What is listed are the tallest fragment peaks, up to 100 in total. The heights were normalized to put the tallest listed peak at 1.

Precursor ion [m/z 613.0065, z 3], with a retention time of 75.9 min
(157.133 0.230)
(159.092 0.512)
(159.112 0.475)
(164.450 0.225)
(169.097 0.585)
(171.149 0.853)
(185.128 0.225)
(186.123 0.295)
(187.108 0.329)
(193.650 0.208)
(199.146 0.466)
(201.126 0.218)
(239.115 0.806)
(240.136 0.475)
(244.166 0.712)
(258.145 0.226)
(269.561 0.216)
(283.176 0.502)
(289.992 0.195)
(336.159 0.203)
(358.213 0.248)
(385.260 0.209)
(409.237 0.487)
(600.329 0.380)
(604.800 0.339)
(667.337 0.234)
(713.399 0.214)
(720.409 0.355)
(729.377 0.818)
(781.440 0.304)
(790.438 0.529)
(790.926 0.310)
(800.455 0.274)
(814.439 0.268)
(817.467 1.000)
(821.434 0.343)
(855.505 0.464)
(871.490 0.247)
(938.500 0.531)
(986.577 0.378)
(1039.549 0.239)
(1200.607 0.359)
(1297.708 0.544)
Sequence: VSAPGKPSLEASLEVGAPK - strong
Modified residues: none
Monoisotopic mass: 1835.9993 Da
Precursor error: -0.9 ppm
Share of listed intensity explained: 34%
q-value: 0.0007
Protein match: AHNAK nucleoprotein 2 (Ahnak2, A0A7N9VR94)
Termini: one end was not made by the enzyme
Stretches of unproven order: V1-S2, P4-G5, P7-E10, S12-L13, E14-A17, P18-K19
Matched peaks: 159.112 = a2; 169.097 = b2-H2O; 187.108 = b2; 240.136 = b3-H2O; 244.166 = y2; 258.145 = b3; 283.176 = int. PGK; 600.329 = y6; 713.399 = y14²⁺; 781.440 = y16-H2O²⁺; 790.438 = y16²⁺; 800.455 = y8; 871.490 = y9; 1297.708 = y13

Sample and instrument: Species of origin: Mus musculus. enzyme=trypsin. Run on Orbitrap Exploris 480, fragmented with HCD.